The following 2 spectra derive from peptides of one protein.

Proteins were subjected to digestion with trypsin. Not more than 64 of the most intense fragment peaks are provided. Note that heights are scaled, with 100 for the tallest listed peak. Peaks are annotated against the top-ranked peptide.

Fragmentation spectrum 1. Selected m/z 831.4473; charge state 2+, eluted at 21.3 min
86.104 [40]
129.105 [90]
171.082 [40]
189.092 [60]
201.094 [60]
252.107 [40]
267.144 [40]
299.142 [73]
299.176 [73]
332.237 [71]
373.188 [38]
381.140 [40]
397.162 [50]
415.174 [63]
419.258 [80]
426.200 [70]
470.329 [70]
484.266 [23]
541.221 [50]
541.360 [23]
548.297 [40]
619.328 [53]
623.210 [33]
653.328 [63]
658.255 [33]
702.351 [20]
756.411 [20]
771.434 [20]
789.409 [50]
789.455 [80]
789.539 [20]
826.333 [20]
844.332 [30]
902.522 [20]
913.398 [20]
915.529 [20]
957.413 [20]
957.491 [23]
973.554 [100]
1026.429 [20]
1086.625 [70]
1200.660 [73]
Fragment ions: {"b2-H2O": 171.082, "b2": 189.092, "y3": 332.237, "y4": 419.258, "y5": 548.297, "y6": 619.328, "y8-H2O": 771.434, "y8": 789.455, "y9": 902.522, "y10": 973.554, "y11": 1086.625, "y12": 1200.660}
Candidate sequences:
1. STTTANLAIGLAESGKK (99%)

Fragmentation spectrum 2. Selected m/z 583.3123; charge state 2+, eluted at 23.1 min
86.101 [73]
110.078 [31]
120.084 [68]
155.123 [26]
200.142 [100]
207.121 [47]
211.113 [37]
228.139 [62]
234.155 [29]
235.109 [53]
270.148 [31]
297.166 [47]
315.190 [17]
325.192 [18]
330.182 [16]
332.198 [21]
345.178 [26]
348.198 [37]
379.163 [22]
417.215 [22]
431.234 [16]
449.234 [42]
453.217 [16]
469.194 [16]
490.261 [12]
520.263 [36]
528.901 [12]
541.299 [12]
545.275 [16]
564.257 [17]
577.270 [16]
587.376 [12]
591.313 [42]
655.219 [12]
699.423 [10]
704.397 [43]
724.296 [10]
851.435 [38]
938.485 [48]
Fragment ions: {"a2": 200.142, "b2-NH3": 211.113, "b2": 228.139, "int. SF": 235.109, "b3-H2O": 297.166, "int. FLA": 332.198, "y3-NH3": 345.178, "y8-H2O^2+": 417.215, "y4-H2O": 431.234, "y4": 449.234, "y5": 520.263, "y6": 591.313, "y7": 704.397, "y8": 851.435, "y9": 938.485}
Candidate sequences:
1. NLSFLAASQSK (99%)

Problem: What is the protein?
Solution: Septum site-determining protein MinD (minD, O25098, Helicobacter pylori).

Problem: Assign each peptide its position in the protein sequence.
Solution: STTTANLAIGLAESGKK (17-33), NLSFLAASQSK (82-92).

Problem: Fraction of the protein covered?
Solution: Residue count: 28 covered of 268 total (10%).